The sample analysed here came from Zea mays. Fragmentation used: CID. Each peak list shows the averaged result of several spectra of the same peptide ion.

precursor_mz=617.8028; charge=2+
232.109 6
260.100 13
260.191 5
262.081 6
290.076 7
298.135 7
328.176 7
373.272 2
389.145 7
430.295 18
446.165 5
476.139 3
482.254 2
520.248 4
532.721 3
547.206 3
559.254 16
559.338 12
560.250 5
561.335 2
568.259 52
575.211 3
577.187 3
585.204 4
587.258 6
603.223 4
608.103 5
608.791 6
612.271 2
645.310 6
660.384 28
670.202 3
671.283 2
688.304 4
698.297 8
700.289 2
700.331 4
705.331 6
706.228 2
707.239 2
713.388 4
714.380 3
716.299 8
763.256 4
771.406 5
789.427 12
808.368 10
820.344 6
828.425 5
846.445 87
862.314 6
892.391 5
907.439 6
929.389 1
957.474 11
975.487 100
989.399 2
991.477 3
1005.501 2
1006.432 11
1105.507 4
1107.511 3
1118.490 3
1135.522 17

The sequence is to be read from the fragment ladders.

The uncharged mass of the precursor at m/z 617.8028 (2+) is 1233.591 Da.

With water plus a proton (19.018) as the starting point, the y ladder from the C-terminus reads:
y2 260.191: +241.173 = perhaps K + L/I (order unknown)
y3 373.272: +113.081 = L/I
y4 430.295: +57.023 = G
y5 559.338: +129.043 = E
y6 660.384: +101.046 = T
y7 789.427: +129.043 = E
y8 846.445: +57.018 = G
y9 975.487: +129.042 = E
y ion 1135.522: +160.035 = perhaps C + G (order unknown)
Last y -> MH+ (whole peptide): 99.08 = V

b ions: N-terminus first, starting mass one proton (1.007):
b2 260.100: +259.093 = perhaps C + R, or M + Q (order unknown)
b3 389.145: +129.045 = E
b4 446.165: +57.020 = G
b5 575.211: +129.046 = E
b ion 862.314: +287.103 = unidentified residues
Whole peptide (MH+, less water) minus the last b ion: 354.27 = unidentified residues

Reading, N- to C-terminus: V[160.035]EGETEGL[241.173] (unresolved stretches are given as masses). L = Leu or Ile.

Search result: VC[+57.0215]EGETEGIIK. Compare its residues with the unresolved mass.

160.035 Da is C[+57.0215], whose residues add up to 160.031.
241.173 Da is IK, whose residues add up to 241.179.
The peptide's calculated mass is 1233.591 Da.

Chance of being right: 0.99
Peak identities: 232.11 -> a2+, 260.10 -> b2+, 260.19 -> y2+, 262.08 -> C[+57.0215]E-CO internal, 290.08 -> C[+57.0215]E internal, 373.27 -> y3+, 389.15 -> b3+, 430.30 -> y4+, 446.17 -> b4+, 476.14 -> C[+57.0215]EGE internal, 547.21 -> a5+, 559.25 -> y10-H2O++, 559.34 -> y5+, 568.26 -> y10++, 575.21 -> b5+, 608.79 -> parent-H2O++, 660.38 -> y6+, 771.41 -> y7-H2O+, 789.43 -> y7+, 828.43 -> y8-H2O+, 846.45 -> y8+, 862.31 -> b8+, 957.47 -> y9-H2O+, 975.49 -> y9+, 1118.49 -> y10-NH3+, 1135.52 -> y10+